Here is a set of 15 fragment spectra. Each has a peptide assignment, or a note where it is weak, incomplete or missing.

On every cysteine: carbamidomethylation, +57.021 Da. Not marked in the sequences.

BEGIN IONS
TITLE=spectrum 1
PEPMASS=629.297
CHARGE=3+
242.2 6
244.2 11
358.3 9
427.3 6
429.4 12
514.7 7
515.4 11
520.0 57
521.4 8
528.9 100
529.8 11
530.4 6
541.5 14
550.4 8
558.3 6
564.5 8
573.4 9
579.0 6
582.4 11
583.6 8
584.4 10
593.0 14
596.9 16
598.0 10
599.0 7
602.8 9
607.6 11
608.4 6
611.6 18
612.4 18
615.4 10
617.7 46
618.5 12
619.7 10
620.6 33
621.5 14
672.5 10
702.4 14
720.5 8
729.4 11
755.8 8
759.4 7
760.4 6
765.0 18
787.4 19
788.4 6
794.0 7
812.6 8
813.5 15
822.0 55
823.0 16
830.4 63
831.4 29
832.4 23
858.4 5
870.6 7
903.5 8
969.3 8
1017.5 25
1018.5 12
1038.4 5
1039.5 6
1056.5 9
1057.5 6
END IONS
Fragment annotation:
- 530.4: y4+
- 830.4: y7+ +SVN
- 514.7: y9++ +PT
- 794.0: y14++
- 1056.5: b10+
- 528.9: b10++
- 870.6: b16++
- 813.5: y7-NH3+
- 1038.4: b10-H2O+
- 1039.5: b10-NH3+
- 520.0: b10-H2O++
- 831.4: y7+ 13C
- 1057.5: b10+ 13C
Rank 1: AVESEIDNPTSVNYYGK, tentative
Measured neutral mass: 1884.869 Da

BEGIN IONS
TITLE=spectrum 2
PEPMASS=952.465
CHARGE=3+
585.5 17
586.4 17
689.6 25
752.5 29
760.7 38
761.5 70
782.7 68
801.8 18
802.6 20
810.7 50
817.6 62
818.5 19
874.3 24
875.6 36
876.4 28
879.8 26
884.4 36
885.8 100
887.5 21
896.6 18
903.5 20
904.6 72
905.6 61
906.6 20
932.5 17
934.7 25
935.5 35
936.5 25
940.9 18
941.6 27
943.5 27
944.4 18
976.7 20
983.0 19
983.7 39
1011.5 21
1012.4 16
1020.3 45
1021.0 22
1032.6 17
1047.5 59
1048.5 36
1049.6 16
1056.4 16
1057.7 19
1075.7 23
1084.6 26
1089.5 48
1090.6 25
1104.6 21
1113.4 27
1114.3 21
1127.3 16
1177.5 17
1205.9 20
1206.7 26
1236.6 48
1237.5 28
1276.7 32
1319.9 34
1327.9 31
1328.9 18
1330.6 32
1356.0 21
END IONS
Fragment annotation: -
Rank 1: unassigned
Measured neutral mass: 2854.373 Da

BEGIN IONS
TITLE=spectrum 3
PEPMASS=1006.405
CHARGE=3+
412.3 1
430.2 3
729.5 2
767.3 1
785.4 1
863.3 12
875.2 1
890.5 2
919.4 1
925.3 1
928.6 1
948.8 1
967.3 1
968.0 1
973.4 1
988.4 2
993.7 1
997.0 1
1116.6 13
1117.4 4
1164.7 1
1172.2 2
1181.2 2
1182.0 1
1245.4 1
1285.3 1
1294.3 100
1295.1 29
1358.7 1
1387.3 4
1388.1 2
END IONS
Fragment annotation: -
Rank 1: no peptide assigned
Measured neutral mass: 3016.193 Da

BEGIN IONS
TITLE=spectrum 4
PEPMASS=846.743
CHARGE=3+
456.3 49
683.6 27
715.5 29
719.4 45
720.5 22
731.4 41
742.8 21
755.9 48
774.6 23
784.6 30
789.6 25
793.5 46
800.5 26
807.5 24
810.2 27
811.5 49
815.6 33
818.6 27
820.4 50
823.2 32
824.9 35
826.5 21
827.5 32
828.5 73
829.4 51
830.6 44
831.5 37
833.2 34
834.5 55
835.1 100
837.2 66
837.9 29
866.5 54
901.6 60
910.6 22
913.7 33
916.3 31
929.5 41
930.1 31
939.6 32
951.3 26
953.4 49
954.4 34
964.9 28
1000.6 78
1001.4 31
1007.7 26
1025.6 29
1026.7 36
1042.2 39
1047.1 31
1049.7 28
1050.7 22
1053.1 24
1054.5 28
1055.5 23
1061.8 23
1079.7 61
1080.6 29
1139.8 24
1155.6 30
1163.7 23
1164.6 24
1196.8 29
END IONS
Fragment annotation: -
Rank 1: unassigned
Measured neutral mass: 2537.207 Da

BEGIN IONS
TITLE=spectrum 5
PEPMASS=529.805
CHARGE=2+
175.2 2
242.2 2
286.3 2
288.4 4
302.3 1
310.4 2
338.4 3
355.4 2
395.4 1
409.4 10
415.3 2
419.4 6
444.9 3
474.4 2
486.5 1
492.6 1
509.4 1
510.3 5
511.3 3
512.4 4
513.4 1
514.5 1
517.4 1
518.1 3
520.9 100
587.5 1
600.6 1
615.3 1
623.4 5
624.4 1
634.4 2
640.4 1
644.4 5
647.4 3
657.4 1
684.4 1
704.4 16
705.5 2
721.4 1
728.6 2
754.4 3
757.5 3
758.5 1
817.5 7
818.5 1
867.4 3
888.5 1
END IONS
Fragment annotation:
- 288.4: y2+ +IR
- 419.4: y3+ +M
- 647.4: y5+ +DL
- 704.4: y6+ +G
- 817.5: y7+ +I
- 409.4: y7++
- 355.4: b3+ +QLI
- 338.4: b3-NH3+
- 510.3: b5-NH3+
- 623.4: b6-NH3+
- 754.4: b7-NH3+
- 867.4: b8-NH3+
- 520.9: precursor-H2O++
- 624.4: b6-NH3+ 13C
- 705.5: y6+ 13C
- 818.5: y7+ 13C
Rank 1: QLIGDLMIR, good
PTMs: none
Theoretical neutral mass: 1057.5954 Da
Matched intensity: 76%
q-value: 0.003
Measured neutral mass: 1057.595 Da

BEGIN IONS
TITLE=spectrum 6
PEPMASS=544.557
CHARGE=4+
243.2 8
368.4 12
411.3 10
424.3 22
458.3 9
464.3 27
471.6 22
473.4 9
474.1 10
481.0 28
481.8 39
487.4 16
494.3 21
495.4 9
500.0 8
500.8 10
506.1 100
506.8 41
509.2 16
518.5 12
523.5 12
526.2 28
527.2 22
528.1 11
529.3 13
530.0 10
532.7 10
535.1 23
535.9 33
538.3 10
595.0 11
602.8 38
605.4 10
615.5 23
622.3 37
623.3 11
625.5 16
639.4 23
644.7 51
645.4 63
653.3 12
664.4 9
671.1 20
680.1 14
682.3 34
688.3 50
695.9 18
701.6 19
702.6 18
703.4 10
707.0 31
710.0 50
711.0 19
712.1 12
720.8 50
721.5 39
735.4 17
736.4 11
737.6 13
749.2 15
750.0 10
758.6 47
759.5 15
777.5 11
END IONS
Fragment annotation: -
Rank 1: no confident match
Measured neutral mass: 2174.199 Da

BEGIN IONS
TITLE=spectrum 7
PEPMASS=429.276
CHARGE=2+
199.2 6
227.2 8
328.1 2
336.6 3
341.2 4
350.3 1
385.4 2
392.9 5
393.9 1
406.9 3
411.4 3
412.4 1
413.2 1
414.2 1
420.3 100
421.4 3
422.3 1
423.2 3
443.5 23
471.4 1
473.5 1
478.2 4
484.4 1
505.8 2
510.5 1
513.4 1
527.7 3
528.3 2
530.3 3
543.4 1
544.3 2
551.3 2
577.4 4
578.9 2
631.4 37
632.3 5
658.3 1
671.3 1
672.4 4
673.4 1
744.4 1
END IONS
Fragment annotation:
- 530.3: y5+
- 631.4: y6+ +T
- 227.2: b2+ +IL
- 328.1: b3+ +T
- 199.2: a2+
- 420.3: precursor-H2O++
- 632.3: y6+ 13C
Rank 1: ILTGVVQK, fair
Measured neutral mass: 856.537 Da

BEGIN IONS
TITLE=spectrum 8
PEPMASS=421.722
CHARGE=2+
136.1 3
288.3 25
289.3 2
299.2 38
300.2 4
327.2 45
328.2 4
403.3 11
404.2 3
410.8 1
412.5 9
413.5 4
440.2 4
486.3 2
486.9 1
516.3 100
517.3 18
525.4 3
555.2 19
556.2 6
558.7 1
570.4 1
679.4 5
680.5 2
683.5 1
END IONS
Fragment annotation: -
Rank 1: none found
Measured neutral mass: 841.429 Da

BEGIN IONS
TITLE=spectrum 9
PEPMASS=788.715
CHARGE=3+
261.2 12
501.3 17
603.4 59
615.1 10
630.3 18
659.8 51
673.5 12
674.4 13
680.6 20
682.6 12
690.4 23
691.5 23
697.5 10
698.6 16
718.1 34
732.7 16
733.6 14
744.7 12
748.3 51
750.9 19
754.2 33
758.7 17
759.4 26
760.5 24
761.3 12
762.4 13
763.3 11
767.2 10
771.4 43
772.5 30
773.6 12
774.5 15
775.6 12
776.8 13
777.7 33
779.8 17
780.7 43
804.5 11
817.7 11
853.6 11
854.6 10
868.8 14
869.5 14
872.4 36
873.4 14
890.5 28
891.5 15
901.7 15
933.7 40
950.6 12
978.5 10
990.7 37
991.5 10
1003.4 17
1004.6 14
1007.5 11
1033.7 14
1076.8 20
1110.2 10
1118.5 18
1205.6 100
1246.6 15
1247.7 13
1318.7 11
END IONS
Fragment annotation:
- 933.7: y8+
- 1246.6: y11+ +SLI
- 630.3: y16+++
- 261.2: b2+ +ME
- 748.3: b6+
- 990.7: b8+ +IE
- 1118.5: b9+ +Q
- 1205.6: b10+ +S
- 603.4: b10++
- 1318.7: b11+ +L
- 659.8: b11++
- 817.7: b14++ +IDS
- 991.5: b8+ 13C
- 1247.7: y11+ 13C
Rank 1: MEESRDIEQSLIDSLDIQDK, fair
Measured neutral mass: 2363.123 Da

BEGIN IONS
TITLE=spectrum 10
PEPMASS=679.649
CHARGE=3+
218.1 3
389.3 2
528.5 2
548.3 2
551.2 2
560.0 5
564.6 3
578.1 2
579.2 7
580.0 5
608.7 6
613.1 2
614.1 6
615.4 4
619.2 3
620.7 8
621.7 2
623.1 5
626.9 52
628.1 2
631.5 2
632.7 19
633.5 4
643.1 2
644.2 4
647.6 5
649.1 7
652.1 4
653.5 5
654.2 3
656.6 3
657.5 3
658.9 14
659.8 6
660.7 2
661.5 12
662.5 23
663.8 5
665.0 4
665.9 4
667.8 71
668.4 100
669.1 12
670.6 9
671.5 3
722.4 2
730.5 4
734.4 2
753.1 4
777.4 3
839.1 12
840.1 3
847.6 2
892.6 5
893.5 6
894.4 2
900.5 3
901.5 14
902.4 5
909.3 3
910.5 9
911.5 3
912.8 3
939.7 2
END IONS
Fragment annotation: -
Rank 1: none found
Measured neutral mass: 2035.925 Da

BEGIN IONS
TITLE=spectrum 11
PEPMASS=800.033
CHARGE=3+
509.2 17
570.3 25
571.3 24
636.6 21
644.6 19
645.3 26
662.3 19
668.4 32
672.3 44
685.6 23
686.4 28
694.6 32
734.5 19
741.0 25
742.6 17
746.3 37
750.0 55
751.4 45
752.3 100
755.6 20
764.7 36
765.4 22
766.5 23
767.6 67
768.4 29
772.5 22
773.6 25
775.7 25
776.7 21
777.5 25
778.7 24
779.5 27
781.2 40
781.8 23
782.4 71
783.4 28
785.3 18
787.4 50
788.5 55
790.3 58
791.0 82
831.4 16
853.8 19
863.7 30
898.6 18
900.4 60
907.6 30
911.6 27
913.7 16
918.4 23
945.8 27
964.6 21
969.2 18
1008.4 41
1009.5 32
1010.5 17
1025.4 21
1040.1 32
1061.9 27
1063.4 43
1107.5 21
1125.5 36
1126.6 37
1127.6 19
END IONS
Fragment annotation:
- 509.2: y4+
- 672.3: y5+ +Y
- 900.4: y7+ +VE
- 1063.4: y8+ +Y
- 746.3: y12++
- 907.6: b8+
- 668.4: b12++
- 750.0: b13++ +Y
- 945.8: b16++ +VEY
- 1025.4: b17++ +C
- 1126.6: b19++ +AM
Rank 1: SHQLEQALENGQYVEYCAMK, good
PTMs: only the fixed ones
Theoretical neutral mass: 2397.0729 Da
Matched intensity: 20%
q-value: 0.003
Measured neutral mass: 2397.077 Da

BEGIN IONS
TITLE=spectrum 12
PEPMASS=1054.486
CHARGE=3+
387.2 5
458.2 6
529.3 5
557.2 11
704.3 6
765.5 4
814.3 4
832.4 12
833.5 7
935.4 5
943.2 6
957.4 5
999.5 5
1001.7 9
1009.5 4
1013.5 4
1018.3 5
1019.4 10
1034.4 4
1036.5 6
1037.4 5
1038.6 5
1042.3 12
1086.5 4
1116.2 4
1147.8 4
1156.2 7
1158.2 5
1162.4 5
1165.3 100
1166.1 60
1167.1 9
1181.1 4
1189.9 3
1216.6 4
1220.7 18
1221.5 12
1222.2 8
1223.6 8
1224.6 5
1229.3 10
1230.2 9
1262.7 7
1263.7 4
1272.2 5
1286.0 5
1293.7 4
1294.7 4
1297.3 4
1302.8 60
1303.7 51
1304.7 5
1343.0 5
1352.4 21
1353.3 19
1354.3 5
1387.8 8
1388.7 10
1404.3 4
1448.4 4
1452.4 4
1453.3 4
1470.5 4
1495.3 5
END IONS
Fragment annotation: -
Rank 1: none found
Measured neutral mass: 3160.436 Da

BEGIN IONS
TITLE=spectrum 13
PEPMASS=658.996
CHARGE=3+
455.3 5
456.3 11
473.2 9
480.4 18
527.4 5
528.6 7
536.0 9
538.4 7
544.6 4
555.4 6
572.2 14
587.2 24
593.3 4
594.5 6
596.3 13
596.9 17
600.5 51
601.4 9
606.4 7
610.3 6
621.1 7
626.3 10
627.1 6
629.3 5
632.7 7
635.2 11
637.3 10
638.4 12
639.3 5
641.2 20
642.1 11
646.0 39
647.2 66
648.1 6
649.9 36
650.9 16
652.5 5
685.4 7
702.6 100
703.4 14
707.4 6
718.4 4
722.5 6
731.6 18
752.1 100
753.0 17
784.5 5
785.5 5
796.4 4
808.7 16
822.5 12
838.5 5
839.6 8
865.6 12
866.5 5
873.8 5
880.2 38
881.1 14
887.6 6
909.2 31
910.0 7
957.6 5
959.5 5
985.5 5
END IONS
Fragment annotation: -
Rank 1: not identified
Measured neutral mass: 1973.966 Da

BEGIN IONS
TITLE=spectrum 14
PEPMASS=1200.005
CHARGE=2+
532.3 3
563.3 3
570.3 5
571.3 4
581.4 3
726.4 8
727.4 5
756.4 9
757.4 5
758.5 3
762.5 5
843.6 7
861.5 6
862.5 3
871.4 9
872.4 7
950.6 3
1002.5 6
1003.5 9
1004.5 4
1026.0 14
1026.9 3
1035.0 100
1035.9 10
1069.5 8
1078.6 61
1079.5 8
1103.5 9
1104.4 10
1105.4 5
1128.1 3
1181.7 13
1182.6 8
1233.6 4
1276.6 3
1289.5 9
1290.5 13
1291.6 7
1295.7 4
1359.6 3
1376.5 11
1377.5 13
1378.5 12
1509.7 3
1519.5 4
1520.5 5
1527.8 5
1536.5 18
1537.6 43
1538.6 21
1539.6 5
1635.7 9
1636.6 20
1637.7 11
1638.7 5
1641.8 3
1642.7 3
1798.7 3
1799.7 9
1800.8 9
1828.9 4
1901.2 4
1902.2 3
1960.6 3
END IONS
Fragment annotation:
- 1104.4: y9+
- 1290.5: y11+ +SV
- 1377.5: y12+ +S
- 563.3: b5+
- 1537.6: b15+
- 1359.6: y12-H2O+
- 1519.5: b15-H2O+
- 1105.4: y9+ 13C
- 1291.6: y11+ 13C
- 1378.5: y12+ 13C
- 1538.6: b15+ 13C
Rank 1: AESCDSVASDSSVLEM(ox)QPDMPK, tentative
Measured neutral mass: 2397.995 Da

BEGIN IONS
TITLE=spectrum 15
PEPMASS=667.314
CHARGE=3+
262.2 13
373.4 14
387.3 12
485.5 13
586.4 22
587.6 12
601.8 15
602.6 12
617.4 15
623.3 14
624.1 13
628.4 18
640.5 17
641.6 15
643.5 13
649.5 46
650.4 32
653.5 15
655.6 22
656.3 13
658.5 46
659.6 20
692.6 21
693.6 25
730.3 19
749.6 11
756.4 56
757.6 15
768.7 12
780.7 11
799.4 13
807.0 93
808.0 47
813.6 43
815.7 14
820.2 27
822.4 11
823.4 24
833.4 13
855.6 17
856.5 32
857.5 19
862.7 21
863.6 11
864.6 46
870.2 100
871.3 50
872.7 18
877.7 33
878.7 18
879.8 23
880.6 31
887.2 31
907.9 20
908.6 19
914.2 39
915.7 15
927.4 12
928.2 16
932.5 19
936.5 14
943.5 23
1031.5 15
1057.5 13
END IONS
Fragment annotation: -
Rank 1: unknown
Measured neutral mass: 1998.920 Da

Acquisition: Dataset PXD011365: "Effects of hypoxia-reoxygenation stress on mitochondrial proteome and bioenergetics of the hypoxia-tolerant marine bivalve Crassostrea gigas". Biological source: Magallana gigas. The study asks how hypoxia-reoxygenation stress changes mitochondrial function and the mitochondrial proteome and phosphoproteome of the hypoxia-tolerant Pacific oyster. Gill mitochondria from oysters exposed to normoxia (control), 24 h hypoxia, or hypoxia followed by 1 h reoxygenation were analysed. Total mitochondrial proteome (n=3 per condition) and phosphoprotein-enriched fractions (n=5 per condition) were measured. Digested with trypsin. The fragment scans are low resolution (about ±0.5 m/z).